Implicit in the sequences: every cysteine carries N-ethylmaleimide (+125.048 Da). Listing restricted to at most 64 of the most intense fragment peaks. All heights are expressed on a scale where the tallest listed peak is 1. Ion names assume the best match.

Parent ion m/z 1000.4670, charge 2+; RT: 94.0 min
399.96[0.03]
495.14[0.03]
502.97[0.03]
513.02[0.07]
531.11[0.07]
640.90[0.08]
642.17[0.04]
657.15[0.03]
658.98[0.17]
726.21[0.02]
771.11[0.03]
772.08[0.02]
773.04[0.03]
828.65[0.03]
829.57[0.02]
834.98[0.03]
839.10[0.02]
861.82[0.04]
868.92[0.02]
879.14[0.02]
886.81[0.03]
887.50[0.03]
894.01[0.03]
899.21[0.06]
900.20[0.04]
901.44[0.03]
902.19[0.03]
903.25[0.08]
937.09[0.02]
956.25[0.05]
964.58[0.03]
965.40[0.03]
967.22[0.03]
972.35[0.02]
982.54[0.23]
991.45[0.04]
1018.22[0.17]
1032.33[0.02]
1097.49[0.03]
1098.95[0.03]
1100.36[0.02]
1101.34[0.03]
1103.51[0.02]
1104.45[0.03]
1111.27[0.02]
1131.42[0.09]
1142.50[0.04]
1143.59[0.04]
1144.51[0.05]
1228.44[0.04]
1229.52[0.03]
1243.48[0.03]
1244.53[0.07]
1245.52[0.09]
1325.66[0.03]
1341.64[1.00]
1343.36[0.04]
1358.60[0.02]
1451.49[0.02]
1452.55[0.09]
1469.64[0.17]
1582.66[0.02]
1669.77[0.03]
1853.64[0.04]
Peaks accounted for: b4-H2O at 399.96; b5-H2O at 513.02; b5 at 531.11; b6-NH3 at 642.17; y6-H2O at 657.15; b6 at 658.98; y7 at 903.25; b9 at 982.54; precursor-H2O++ at 991.45; y8 at 1018.22; b10 at 1097.49; y9 at 1131.42; y10 at 1244.53; b11 at 1325.66; y11 at 1341.64; y12-H2O at 1451.49; y12-NH3 at 1452.55; y12 at 1469.64; y13 at 1582.66; y14 at 1669.77; b16 at 1853.64
Peptide: DSQSLQPLLDCGDNEIK
Reliability: 0.99
Mods: only the fixed ones | Calculated monoisotopic mass: 1998.9204 Da | Error: -0.5 ppm | Explained intensity: 64% | Cleavages seen: 10 of 16 | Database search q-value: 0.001 | Observed mass: 1998.919 Da | Termini: one end was not made by the enzyme

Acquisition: The protease used was trypsin. Data were collected with CID fragmentation on Orbitrap Fusion Lumos. Low-resolution MS/MS; allow 0.5 m/z on fragment masses.